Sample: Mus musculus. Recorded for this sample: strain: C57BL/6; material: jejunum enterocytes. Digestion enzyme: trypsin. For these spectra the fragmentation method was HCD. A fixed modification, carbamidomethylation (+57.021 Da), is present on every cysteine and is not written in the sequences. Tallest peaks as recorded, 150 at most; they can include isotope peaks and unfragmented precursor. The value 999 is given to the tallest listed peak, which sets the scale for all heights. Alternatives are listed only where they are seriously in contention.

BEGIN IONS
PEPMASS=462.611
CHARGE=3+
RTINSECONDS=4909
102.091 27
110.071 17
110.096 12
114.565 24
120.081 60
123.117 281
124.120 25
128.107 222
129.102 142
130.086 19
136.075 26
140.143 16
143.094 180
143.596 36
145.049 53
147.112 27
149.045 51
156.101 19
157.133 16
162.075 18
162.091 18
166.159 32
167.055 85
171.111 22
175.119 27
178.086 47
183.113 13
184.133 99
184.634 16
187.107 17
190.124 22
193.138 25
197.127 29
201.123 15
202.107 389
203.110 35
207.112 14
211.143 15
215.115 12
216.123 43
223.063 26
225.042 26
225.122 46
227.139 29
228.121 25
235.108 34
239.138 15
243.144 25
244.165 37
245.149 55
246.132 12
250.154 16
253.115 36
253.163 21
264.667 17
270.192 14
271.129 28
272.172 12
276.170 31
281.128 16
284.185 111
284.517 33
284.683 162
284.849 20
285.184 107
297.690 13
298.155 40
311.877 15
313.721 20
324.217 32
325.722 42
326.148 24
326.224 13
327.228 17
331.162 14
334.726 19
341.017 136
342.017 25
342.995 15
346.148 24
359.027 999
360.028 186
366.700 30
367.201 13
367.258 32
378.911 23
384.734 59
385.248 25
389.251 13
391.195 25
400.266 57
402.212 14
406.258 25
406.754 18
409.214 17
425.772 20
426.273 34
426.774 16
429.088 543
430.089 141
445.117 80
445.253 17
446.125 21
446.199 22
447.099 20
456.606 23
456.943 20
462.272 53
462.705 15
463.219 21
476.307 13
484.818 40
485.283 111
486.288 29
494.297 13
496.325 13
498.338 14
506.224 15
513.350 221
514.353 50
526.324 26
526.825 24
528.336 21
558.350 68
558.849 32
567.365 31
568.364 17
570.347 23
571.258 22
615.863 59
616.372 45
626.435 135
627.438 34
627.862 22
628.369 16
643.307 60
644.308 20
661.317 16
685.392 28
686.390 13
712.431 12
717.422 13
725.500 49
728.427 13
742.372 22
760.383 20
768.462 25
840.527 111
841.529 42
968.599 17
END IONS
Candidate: (+42.01)-LDFKDVLLRPK
Certainty: good, 90%
Explained intensity: 23% | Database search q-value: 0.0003 | Precursor neutral mass: 1384.811 Da
Ion assignments: a1 = 128.107; y4 = 513.350; y1-H2O = 129.102; y5 = 626.435; y7 = 840.527; y9 2+ = 558.350; b5-H2O = 643.307; imm. F = 120.081; y10 2+ = 615.863; y3 = 400.266; y4 isotope = 514.353; y6 = 725.500; y7 isotope = 841.529; y8 2+ = 484.818; y2 = 244.165; b2-H2O = 253.115; y5 isotope = 627.438; y9 2+ isotope = 558.849; y2-NH3 = 227.139; b2 = 271.129; y1 = 147.112; internal DFK = 391.195; prec-H2O 3+ = 456.606; b6-H2O = 742.372; prec-H2O 3+ isotope = 456.943; b5-H2O isotope = 644.308; b6 = 760.383; y5 2+ = 313.721; b1 = 156.101; y1-NH3 = 130.086; b5 = 661.317; internal DFKD = 506.224; b5 2+ = 331.162; y8-NH3 2+ = 476.307; y4-NH3 = 496.325